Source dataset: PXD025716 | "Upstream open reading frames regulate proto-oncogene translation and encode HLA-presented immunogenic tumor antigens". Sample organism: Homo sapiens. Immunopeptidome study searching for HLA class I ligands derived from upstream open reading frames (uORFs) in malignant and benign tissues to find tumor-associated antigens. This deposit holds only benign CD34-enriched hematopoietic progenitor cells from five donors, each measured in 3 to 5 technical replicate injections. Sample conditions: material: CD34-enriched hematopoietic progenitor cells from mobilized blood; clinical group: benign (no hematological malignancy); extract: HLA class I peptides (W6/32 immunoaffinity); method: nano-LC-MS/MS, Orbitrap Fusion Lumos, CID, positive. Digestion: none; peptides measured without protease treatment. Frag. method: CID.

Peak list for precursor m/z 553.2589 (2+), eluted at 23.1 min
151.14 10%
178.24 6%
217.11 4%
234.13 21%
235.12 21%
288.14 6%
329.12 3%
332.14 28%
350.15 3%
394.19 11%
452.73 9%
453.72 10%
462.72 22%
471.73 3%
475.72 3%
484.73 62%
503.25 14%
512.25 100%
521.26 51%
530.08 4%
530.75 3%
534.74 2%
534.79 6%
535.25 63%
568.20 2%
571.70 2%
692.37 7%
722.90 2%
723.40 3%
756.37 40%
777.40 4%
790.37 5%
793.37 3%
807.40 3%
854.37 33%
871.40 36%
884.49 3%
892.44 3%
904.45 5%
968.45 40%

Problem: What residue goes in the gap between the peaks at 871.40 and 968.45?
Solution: The gap equals 97.05 and corresponds to proline (P), which has a residue mass of 97.05.

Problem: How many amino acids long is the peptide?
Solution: It contains 9 residues.

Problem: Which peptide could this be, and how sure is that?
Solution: HPDSRAIM[+15.9949]Y
Posterior probability: 0.99

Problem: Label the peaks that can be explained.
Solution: b2-H2O 217.11; b2 235.12; y2 329.12; b3-H2O 332.14; b3 350.15; y8-CH4SO++ 452.73; b8-H2O++ 453.72; b8++ 462.72; y8-H2O++ 475.72; y8++ 484.73; p-CH4SO++ 521.26; y6-CH4SO 692.37; y6 756.37; b7 777.40; y7-CH4SO 807.40; y7-NH3 854.37; y7 871.40; y8-CH4SO 904.45; y8 968.45

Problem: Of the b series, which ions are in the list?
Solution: b2, b3, b7 and b8.

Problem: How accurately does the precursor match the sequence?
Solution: The calculated m/z is 553.2584, so the error is +0.9 ppm.

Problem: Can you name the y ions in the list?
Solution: y2, y6, y7 and y8.